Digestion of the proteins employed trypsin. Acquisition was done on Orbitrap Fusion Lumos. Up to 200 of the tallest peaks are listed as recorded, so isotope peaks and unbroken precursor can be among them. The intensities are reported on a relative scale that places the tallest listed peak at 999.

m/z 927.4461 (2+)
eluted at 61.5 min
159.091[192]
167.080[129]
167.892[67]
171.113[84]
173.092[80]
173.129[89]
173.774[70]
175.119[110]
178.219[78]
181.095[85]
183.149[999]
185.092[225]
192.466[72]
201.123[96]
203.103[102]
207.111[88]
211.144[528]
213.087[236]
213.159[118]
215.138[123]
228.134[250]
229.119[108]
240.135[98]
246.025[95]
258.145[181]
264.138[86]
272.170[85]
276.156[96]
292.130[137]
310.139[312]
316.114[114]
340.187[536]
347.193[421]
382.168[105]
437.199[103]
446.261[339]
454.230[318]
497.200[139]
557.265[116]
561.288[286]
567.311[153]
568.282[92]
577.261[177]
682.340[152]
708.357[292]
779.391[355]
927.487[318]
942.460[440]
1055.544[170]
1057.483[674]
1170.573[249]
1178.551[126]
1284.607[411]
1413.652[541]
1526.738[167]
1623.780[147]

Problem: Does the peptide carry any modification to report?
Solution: Yes, the following: deamidation on N8.

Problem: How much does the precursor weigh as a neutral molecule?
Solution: First m/z − 1.00728, then × 2: 1852.878 Da.

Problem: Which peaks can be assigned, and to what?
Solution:
- 171.113: int VA
- 183.149: int PL-CO
- 201.123: int LN(deam)-CO
- 203.103: a2
- 211.144: int PL
- 213.087: b2-H2O
- 228.134: int NL
- 229.119: int LN(deam)
- 258.145: y2-H2O
- 276.156: y2
- 310.139: b3-H2O
- 340.187: int PLE
- 347.193: y3
- 446.261: y4
- 454.230: int PLEN
- 497.200: int N(deam)YAF
- 561.288: y5
- 567.311: int PLENL
- 682.340: int PLENLN(deam)
- 708.357: y6
- 779.391: y7
- 942.460: y8
- 1057.483: y9
- 1170.573: y10
- 1284.607: y11
- 1413.652: y12
- 1526.738: y13
- 1623.780: y14

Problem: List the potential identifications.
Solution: ETPLENLN(deam)YAFDVAEK
Assignment confidence: 0.99
Other contenders: none

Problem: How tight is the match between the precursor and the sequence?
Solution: Referenced to the computed m/z of 927.4438, the error is +2.5 ppm.

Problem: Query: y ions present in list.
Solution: y2, y3, y4, y5, y6, y7, y8, y9, y10, y11, y12, y13 and y14.

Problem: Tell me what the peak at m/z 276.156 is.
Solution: The identity of the m/z 276.156 peak is y2: the last 2 residues (EK), charge 1+.